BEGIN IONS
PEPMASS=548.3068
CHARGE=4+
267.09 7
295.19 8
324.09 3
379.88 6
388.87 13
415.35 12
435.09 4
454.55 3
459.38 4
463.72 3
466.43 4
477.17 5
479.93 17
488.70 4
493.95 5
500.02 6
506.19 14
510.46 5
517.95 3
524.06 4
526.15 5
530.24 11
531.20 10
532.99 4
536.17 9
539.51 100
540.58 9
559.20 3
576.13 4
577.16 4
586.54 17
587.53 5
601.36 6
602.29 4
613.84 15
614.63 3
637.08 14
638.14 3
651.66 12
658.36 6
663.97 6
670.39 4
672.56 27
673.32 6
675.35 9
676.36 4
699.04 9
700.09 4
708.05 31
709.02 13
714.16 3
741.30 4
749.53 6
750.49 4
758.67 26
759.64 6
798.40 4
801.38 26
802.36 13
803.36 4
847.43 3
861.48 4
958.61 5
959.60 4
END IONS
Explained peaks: y13(2+) (708.05), y12(2+) or b14(2+) (672.56), y14(2+) (758.67), y10(2+) (586.54), y11(2+) (637.08), y14(3+) (506.19), b8(2+) (388.87), b7 (675.35), y13-18(2+) (699.04), b7-17 (658.36), b7 iso1 (676.36)
Leading candidate: YGIGANVTAATPNLVHTLHLK (highly likely)
Mods: none
Calculated mass: 2189.1957 Da
Error: +1.1 ppm
Matched intensity: 28%
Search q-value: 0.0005
Taxon: Ceratopteris richardii
Observed mass: 2189.198 Da

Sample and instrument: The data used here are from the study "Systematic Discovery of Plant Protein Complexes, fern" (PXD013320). The sample was obtained from Ceratopteris richardii. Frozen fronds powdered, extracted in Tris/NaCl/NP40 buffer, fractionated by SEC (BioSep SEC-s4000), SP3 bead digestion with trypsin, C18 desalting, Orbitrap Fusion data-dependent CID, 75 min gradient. Sample conditions: run type: fraction series; material: frond extract; extract: native extract, size exclusion chromatography. The protease used was trypsin. The instrument used was Orbitrap Fusion. Fragment tolerance: 0.5 m/z.